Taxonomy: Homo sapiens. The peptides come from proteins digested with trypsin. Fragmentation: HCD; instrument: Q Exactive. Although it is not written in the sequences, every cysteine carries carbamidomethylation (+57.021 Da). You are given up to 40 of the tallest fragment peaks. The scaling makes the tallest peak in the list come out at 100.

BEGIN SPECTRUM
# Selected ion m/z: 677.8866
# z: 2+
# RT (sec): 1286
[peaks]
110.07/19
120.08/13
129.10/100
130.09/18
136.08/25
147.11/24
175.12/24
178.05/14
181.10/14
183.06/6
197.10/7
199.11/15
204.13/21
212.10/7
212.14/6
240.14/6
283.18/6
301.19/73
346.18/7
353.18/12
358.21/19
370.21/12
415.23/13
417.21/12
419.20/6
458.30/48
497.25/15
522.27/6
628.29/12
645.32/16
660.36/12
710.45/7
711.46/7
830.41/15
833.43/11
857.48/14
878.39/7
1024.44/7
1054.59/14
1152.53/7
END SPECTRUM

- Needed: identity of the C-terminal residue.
  Lysine, i.e. K.

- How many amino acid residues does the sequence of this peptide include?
  Residue count: 12.

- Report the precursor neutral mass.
  1353.759 Da, from (m/z − 1.00728) × 2.

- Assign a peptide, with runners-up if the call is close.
  KLQQLVTENPGK
Chance of being right: 99%

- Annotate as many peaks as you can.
  147.11: y1, 204.13: y2, 301.19: y3, 415.23: y4, 645.32: y6, 857.48: y8, 710.45: b6, 1054.59: b9, 129.10: y1-18, 130.09: y1-17, 283.18: y3-18, 628.29: y6-17, 370.21: internal-LQQ

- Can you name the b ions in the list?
  b6 and b9.

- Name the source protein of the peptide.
  Nucleotidyltransferase MB21D2 (MB21D2, Q8IYB1), residues 457 to 468.

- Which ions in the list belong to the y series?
  y1, y2, y3, y4, y6 and y8.